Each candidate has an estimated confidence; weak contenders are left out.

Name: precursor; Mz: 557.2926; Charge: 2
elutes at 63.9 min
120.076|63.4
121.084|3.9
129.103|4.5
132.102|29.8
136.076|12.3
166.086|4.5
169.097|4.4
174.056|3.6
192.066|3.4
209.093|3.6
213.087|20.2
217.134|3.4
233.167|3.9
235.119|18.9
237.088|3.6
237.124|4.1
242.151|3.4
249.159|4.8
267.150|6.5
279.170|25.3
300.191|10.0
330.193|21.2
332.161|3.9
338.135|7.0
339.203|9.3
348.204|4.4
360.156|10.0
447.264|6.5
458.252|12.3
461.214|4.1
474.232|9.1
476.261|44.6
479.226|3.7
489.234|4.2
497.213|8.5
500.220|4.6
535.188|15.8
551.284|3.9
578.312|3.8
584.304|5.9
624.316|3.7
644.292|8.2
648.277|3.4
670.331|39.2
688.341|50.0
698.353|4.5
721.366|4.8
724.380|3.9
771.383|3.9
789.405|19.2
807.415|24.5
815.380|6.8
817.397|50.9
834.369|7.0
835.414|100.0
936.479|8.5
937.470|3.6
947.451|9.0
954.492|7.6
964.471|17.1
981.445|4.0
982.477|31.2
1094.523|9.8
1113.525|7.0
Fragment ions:
- 132.102: y1
- 279.170: y2
- 235.119: b2
- 348.204: b3
- 476.261: b4
- 688.341: b6
- 835.414: b7
- 982.477: b8
- 330.193: b3-H2O
- 458.252: b4-H2O
- 670.331: b6-H2O
- 817.397: b7-H2O
- 964.471: b8-H2O
- 807.415: a7
- 213.087: int(PD)
- 242.151: int(LQ)
- 339.203: int(PLQ)
- 360.156: int(PDF)
- 551.284: int(PLQPD)
- 698.353: int(PLQPDF)
Peptide call: HPLQPDFFL
Estimated confidence: 0.99
PTMs: none
Share of listed intensity explained: 61%
Cleavages seen: 6 of 8
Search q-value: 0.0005
Taxon: Homo sapiens
Measured neutral mass: 1112.571 Da
Order taken from the database: H1-P2, P5-D6

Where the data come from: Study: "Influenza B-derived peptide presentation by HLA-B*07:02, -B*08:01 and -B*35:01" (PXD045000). The sample was taken from Homo sapiens. Recorded for this sample: strain: C1R.B*35:01; material: B-lymphoblastoid cells; genotype: transfected with HLA-B*35:01; treatment: uninfected; extract: HLA class I peptides immunopurified with W6/32 antibody; fraction: pool 7. No protease step here; the peptides were measured undigested. Instrument of acquisition: Q Exactive.